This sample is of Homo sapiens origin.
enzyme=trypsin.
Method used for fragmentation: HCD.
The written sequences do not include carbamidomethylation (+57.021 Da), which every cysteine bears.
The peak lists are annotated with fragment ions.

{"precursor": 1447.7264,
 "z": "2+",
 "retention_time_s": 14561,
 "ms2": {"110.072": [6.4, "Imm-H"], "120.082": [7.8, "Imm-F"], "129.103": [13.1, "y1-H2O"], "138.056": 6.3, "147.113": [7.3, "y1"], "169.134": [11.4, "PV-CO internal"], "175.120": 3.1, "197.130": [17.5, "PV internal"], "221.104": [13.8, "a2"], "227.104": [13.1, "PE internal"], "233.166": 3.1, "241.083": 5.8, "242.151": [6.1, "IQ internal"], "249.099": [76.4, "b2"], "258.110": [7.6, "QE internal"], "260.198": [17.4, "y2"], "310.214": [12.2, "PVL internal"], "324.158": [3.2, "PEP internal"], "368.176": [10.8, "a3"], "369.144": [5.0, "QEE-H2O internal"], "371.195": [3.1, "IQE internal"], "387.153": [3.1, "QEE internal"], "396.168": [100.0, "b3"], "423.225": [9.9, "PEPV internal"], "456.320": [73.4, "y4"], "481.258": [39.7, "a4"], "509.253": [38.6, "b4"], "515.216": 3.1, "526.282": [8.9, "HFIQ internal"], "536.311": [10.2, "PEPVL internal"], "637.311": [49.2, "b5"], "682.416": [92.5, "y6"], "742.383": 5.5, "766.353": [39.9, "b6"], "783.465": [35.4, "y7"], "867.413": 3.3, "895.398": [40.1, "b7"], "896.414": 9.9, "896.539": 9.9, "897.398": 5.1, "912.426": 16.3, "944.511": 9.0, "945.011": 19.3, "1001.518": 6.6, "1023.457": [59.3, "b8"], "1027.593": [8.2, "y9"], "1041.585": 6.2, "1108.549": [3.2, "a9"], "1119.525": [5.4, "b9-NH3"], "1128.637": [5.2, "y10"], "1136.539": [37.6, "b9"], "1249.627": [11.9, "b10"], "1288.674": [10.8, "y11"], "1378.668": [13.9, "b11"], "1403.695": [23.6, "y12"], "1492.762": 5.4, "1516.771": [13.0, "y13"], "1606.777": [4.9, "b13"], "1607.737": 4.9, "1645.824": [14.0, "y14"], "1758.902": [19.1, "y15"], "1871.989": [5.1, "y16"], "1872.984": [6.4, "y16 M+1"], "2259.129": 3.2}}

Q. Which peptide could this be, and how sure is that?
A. [Gln->pyro-Glu]-QHFIQEEQILEIDCTMLTPEPVLK
Confidence: very strong
Competing matches: none

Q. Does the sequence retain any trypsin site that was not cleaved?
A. No.